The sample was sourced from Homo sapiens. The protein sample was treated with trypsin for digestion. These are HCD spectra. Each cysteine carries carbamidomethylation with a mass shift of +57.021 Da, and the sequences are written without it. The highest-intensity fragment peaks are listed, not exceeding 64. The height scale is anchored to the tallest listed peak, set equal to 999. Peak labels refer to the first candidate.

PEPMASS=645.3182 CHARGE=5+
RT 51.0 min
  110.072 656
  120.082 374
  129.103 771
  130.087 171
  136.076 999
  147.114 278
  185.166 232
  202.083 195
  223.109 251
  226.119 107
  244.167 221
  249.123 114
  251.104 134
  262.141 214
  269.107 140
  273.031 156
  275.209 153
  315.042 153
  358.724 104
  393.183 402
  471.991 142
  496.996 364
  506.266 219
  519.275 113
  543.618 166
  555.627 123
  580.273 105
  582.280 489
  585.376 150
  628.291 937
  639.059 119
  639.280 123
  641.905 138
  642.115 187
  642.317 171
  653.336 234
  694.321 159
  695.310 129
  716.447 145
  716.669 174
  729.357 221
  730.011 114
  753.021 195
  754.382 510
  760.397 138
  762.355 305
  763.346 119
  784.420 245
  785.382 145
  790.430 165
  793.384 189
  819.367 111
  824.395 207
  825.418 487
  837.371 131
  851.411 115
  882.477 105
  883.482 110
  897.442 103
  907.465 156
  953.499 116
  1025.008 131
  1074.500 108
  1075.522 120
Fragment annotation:
y1 +K 147.114
y2 +D 262.141
y3 +M 393.183
y4 +I 506.266
y5 +F 653.336
y6 +T 754.382
y7 +A 825.418
y18 3+ 729.357
b5 580.273
b6 +N 694.321
b7 +V 793.384
b18 2+ 1074.500
b18 3+ 716.669
b19 3+ +H 762.355
y1-H2O 129.103
y1-NH3 130.087
precursor-NH3 5+ 641.905
int. SN 202.083
int. YS-CO 223.109
int. TF 249.123
int. YS 251.104
int. MH 269.107
imm(H) 110.072
imm(F) 120.082
imm(Y) 136.076
Proposed sequence: KYSNSNVIMHETSQYHVQ(+0.98)HLATFIMDK (0.45) / KYSNSNVIMHETSQ(+0.98)YHVQHLATFIMDK (0.45) / KYSNSNVIMHETSQYHVQHLATFIMDK as its M+1 isotope (0.05)
From protein: Epidermal growth factor receptor kinase substrate 8-like protein 2 (EPS8L2, Q9H6S3) | Precursor neutral mass: 3221.555 Da